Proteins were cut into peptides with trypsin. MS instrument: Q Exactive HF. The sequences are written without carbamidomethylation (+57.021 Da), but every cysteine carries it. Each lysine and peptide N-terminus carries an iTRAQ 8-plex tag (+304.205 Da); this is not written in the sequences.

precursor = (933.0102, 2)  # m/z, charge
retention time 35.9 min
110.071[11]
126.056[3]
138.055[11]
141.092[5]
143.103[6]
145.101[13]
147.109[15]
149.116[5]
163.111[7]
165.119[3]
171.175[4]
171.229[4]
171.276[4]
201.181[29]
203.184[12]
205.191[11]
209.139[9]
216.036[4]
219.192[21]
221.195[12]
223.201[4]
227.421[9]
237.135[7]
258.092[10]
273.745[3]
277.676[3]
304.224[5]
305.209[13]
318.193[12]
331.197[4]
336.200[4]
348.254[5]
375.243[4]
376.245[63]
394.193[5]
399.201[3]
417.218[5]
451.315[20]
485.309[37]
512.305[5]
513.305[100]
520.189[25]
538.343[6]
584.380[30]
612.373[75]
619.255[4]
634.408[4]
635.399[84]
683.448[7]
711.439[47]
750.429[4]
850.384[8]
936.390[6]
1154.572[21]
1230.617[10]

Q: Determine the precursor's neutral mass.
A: A neutral mass of 1864.006 Da follows from (m/z − 1.00728) × 2.

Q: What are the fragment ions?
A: b2+ = 513.305, y3+ = 635.399, b3+ = 612.373, b1+ = 376.245, b4+ = 711.439, a2+ = 485.309, a3+ = 584.380, y7+ = 1154.572, y1+ = 451.315, cleaved tag = 305.209, immonium H = 110.071, b8+ = 1230.617, a4+ = 683.448, y2+ = 538.343, a1+ = 348.254, y4+ = 750.429, internal HVV = 336.200

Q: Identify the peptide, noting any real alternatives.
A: {"AHVVPCFDPSK": 0.99}

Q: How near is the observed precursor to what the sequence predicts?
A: A theoretical m/z of 933.0136 puts the error at -3.7 ppm.

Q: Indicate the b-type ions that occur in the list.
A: b1, b2, b3, b4 and b8.

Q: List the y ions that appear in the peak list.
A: y1, y2, y3, y4 and y7.